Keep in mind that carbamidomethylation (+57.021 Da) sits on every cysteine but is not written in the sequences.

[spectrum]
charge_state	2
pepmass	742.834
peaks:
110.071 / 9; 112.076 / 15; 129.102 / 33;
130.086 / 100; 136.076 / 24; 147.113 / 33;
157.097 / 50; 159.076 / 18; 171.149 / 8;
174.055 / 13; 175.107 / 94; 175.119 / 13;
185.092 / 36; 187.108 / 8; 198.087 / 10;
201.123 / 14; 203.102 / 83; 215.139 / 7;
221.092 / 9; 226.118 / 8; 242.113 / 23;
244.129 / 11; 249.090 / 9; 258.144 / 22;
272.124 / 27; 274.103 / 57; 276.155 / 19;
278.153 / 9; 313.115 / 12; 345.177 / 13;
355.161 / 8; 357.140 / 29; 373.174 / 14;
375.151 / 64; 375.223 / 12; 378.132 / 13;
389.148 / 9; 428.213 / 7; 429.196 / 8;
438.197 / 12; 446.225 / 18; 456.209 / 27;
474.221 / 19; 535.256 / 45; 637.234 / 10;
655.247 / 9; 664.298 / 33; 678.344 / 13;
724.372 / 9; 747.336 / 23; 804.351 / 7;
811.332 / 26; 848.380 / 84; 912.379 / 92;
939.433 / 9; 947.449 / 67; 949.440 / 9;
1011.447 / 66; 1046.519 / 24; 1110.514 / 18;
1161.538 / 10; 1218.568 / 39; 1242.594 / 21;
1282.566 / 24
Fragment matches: 129.102 y(1)-H2O | 130.086 y(1)-NH3 | 147.113 y(1) | 159.076 internal-TG | 175.107 a(2) | 185.092 b(2)-H2O | 201.123 internal-VT | 203.102 b(2) | 242.113 b(3)-H2O | 249.090 internal-TM(ox) | 258.144 y(2)-H2O | 272.124 internal-GDV | 274.103 internal-TGD | 276.155 y(2) | 357.140 b(4)-H2O | 373.174 internal-TGDV | 375.151 b(4) | 375.223 y(3) | 378.132 internal-TM(ox)E | 389.148 internal-ECV | 446.225 a(5) | 456.209 b(5)-H2O | 474.221 b(5) | 535.256 y(4) | 664.298 y(5) | 747.336 y(6)-CH4SO | 811.332 y(6) | 848.380 y(7)-CH4SO | 912.379 y(7) | 947.449 y(8)-CH4SO | 1011.447 y(8) | 1046.519 y(9)-CH4SO | 1110.514 y(9) | 1161.538 y(10)-CH4SO | 1218.568 y(11)-CH4SO | 1282.566 y(11)
Candidates:
- TTGDVVTM(ox)ECVEK [99%]
Theoretical neutral mass: 1483.6534 Da; Share of listed intensity explained: 80%; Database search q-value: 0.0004; Precursor neutral mass: 1483.653 Da; Order not fixed by the main ion series: G3-D4

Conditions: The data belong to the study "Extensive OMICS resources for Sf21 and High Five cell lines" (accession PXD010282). Organisms in this study: Spodoptera frugiperda and Trichoplusia ni. The sample: strain: Sf21; material: cells; extract: tryptic peptides, high pH reversed-phase prefractionated; method: MaxQuant Andromeda peak list, HCD FTMS. Peptides were produced with trypsin as the protease. These are deconvoluted peaks, so an ion of higher charge, the precursor included, can appear at its 1+ m/z.